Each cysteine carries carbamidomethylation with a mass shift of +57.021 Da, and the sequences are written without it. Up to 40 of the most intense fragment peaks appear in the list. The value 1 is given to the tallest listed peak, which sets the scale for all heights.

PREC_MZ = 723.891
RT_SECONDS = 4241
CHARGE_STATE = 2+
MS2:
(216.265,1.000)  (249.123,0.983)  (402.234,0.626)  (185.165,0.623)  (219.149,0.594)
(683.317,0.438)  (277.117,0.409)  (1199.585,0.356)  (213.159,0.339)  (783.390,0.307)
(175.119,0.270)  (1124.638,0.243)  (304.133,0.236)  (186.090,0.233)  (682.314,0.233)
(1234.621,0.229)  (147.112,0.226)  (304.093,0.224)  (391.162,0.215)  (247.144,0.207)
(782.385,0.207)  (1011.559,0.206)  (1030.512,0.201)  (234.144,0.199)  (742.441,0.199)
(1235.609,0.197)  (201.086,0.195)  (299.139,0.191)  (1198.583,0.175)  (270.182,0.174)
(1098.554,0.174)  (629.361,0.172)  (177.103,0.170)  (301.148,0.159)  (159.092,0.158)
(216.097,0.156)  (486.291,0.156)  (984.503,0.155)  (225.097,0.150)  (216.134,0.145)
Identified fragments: [(402.234, "y4"), (185.165, "a2"), (213.159, "b2"), (1234.621, "y11"), (147.112, "y1"), (742.441, "y7"), (270.182, "b3"), (629.361, "y6")]
Top hit: VLGFCQLNLPSAK
Confidence: 98%
Modified residues: only the fixed ones
Matched intensity: 22%
Bond coverage: 6 of 12
Source protein: Sodium/potassium-transporting ATPase subunit alpha-2 (ATP1A2, A2VDL6)
Residues: 549-561
Taxon: Bos taurus
Precursor neutral mass: 1445.767 Da

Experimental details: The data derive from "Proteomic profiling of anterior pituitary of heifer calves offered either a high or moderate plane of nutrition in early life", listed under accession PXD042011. The sample was prepared from Bos taurus. Recorded for this sample: material: anterior pituitary; time: 21 weeks of age. Enzyme: trypsin. Instrument and fragmentation method: Q Exactive HF, HCD.